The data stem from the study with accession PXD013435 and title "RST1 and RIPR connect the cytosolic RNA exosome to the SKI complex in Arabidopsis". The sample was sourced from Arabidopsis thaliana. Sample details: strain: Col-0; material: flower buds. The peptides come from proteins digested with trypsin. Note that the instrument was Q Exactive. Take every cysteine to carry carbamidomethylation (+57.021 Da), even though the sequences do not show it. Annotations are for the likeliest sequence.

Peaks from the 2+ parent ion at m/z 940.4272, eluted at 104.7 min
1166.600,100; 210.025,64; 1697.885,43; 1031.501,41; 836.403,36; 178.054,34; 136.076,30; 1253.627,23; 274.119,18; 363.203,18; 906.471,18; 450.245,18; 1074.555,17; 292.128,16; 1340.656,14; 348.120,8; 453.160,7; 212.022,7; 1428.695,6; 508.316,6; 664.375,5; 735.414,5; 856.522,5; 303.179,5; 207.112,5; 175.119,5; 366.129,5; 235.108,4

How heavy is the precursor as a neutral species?
The expression (m/z − 1.00728) × 2 evaluates to 1878.840 Da.

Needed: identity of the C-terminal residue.
Arginine, i.e. R.

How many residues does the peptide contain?
Residue count: 17.

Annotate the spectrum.
ion	m/z
y10	1166.60
imm(Y)	136.08
y11	1253.63
y8	906.47
y3	450.25
y12	1340.66
b3-H2O	348.12
b4	453.16
y5	664.38
y6	735.41
y2	303.18
y1	175.12
b3	366.13

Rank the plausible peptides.
DSYSSSSPYGNATLFQR
How sure: secure

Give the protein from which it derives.
ABC transporter C family member 9 (ABCC9, Q9M1C7), residues 229 to 245 (other genes whose proteins hold it: 4).

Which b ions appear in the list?
b3 and b4.

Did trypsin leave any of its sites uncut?
There are none.